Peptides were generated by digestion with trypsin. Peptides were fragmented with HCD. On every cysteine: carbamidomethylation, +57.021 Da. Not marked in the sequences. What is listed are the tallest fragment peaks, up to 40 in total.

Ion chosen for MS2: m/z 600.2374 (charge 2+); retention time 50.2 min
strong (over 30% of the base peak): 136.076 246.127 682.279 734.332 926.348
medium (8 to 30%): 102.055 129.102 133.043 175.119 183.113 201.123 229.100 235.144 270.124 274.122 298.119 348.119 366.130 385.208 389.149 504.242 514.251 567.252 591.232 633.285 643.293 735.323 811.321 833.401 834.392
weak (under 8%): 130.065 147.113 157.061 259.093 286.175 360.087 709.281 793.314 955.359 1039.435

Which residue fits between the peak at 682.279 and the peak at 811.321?
It works out to 129.042, which fits glutamate (E) (residue mass 129.043).

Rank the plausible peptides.
1. CLDEN[+0.9840]NYDR: almost certain

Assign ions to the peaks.
* 175.119 = y1
* 567.252 = y4
* 682.279 = y5
* 811.321 = y6
* 926.348 = y7
* 1039.435 = y8
* 274.122 = b2
* 389.149 = b3
* 793.314 = y6-H2O
* 133.043 = a1
* 246.127 = a2
* 591.232 = parent-H2O²⁺
* 102.055 = imm E
* 136.076 = imm Y